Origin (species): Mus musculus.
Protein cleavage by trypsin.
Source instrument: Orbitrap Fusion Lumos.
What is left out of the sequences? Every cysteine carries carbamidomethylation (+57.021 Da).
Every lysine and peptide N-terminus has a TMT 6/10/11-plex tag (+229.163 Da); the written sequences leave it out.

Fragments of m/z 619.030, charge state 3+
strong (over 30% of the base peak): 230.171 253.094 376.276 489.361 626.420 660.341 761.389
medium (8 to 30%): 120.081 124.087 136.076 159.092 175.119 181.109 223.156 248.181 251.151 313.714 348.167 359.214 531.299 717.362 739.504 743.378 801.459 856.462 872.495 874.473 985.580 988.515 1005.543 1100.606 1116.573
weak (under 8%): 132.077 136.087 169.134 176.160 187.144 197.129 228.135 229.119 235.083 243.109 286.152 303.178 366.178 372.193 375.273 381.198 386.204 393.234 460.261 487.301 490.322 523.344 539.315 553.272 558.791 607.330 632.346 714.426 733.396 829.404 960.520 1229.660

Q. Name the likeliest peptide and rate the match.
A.
  ETAETLNQLHIK [0.99]

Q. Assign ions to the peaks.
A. 223.16: int LH-CO; 228.14: int LN; 230.17: cleaved tag; 243.11: int NQ; 251.15: int LH; 313.71: y3 2+; 359.21: b1; 376.28: y1; 460.26: b2; 489.36: y2; 531.30: b3; 626.42: y3; 632.35: a4; 660.34: b4; 733.40: a5; 739.50: y4; 743.38: b5-H2O; 761.39: b5; 856.46: b6-H2O; 874.47: b6; 960.52: a7; 988.52: b7; 1116.57: b8; 1229.66: b9

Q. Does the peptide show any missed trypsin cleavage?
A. No, none.

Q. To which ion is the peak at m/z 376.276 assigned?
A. That peak, m/z 376.276, is y1: the last residue (K), charge 1+.

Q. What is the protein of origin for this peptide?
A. Ankyrin repeat domain 50 (Ankrd50, F7BE84), residues 250 to 261.